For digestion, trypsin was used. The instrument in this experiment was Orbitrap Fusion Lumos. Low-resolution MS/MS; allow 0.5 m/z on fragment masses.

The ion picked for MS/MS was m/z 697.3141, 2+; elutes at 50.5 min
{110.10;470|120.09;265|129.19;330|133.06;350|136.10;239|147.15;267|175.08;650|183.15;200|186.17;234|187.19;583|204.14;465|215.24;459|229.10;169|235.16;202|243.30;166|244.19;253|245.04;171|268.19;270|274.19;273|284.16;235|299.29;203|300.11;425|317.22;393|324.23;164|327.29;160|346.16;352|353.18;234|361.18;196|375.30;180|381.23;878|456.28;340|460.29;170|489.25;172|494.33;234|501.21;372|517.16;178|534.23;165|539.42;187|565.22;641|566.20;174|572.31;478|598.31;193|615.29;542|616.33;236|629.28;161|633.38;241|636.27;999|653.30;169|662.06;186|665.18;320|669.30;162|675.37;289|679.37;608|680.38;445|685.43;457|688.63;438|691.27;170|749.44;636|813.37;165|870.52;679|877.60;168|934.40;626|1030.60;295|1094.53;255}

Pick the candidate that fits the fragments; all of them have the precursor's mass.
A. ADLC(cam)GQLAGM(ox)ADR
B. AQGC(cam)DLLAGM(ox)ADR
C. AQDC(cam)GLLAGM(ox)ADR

It is A, ADLC(cam)GQLAGM(ox)ADR. A count of matched b and y ions gives 14 for A, 8 for B and 8 for C.

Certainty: 99%
Assignments:
  636.27 y6
  175.08 y1
  565.22 y5
  749.44 y7
  934.40 y9
  187.19 b2
  688.63 p-H2O^2
  300.11 b3
  1094.53 y10
  361.18 y3
  662.06 y12^2
  375.30 y7^2
  517.16 b5
  566.20 y5 iso1
  489.25 a5
  460.29 b4